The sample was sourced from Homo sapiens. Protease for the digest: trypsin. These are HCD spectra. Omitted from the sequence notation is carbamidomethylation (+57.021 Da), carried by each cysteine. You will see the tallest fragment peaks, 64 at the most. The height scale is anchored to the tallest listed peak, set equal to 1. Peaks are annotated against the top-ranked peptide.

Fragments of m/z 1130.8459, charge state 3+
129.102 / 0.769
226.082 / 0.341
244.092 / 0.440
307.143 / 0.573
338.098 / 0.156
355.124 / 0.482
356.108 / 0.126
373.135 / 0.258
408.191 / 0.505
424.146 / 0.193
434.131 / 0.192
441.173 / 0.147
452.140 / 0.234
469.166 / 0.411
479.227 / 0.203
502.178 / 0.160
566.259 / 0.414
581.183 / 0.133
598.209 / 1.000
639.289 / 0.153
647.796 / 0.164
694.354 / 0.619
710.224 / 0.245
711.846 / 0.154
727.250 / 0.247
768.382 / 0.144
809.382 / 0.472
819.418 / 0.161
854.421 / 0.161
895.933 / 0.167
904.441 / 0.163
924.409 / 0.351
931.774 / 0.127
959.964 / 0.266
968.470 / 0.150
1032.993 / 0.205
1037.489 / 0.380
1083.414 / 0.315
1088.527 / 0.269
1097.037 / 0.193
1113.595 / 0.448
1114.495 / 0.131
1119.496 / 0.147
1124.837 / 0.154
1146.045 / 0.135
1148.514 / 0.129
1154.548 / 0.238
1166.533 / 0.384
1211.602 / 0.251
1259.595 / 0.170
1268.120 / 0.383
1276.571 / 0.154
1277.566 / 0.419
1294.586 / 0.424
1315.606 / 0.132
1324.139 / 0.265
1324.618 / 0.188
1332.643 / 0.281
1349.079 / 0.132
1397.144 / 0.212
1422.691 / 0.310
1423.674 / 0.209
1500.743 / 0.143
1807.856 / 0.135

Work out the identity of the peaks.
y2+ (307.143), y3+ (408.191), y4+ (479.227), y5+ (566.259), y6+ (694.354), y7+ (809.382), y8+ (924.409), y9+ (1037.489), y10+ (1166.533), y11+ (1294.586), y11++ (647.796), y12+ (1422.691), y12++ (711.846), y13++ (768.382), y16+ (1807.856), y16++ (904.441), y17++ (968.470), y18++ (1032.993), y19++ (1097.037), y20++ (1154.548), y22++ (1268.120), y23++ (1332.643), y24++ (1397.144), b2+ (226.082), b3+ (355.124), b4+ (469.166), b5+ (598.209), b6+ (727.250), b9+ (1083.414), b23++ (1349.079), y1-H2O+ (129.102), y10-H2O+ (1148.514), y11-H2O+ (1276.571), y11-NH3+ (1277.566), y11-NH3++ (639.289), y16-NH3++ (895.933), y17-NH3++ (959.964), y19-NH3++ (1088.527), y20-NH3++ (1146.045), y22-NH3++ (1259.595), y23-NH3++ (1324.139), b3-NH3+ (338.098), b4-NH3+ (452.140), b5-NH3+ (581.183), b6-NH3+ (710.224), a4+ (441.173), prec-H2O+++ (1124.837), internal NE (244.092), internal ENE (373.135), internal ENEE (502.178)

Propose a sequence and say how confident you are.
* (pyro)-QNENEEENLDKEQTGNLKQELDDKSATCK | confident

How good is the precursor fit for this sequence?
Since the calculated m/z is 1130.8461, the error works out to -0.2 ppm.

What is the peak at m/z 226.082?
At m/z 226.082: b2+, corresponding to the first 2 residues (QN), charge 1+.

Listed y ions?
y2, y3, y4, y5, y6, y7, y8, y9, y10, y11, y12, y13, y16, y17, y18, y19, y20, y22, y23 and y24.